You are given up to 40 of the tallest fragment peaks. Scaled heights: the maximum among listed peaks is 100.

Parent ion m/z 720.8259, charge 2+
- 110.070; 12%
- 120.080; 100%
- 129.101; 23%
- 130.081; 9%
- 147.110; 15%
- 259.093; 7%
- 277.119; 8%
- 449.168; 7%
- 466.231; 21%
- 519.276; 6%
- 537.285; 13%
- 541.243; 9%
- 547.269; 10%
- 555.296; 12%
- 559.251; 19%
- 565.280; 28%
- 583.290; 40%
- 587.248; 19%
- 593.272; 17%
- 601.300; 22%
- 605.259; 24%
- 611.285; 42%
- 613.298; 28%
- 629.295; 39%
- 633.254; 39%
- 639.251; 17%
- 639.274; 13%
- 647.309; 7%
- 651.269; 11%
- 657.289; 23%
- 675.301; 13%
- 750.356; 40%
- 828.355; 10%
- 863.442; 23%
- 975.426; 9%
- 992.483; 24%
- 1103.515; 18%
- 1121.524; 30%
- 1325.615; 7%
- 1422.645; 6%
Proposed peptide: DGFEEIHFFGDK - 99%
Formula: C67H89N15O21 | Theoretical neutral mass: 1439.6357 Da | Bond coverage: 8 of 11 | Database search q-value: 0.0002 | Measured neutral mass: 1439.637 Da
Annotated peaks: [(147.110, "y1"), (466.231, "y4"), (613.298, "y5"), (750.356, "y6"), (863.442, "y7"), (992.483, "y8"), (1121.524, "y9"), (1325.615, "y11"), (449.168, "b4"), (828.355, "b7"), (975.426, "b8"), (129.101, "y1-H2O"), (1103.515, "y9-H2O"), (259.093, "EE internal"), (277.119, "FE internal"), (110.070, "immonium H"), (120.080, "immonium F")]

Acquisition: The peptides come from proteins digested with trypsin.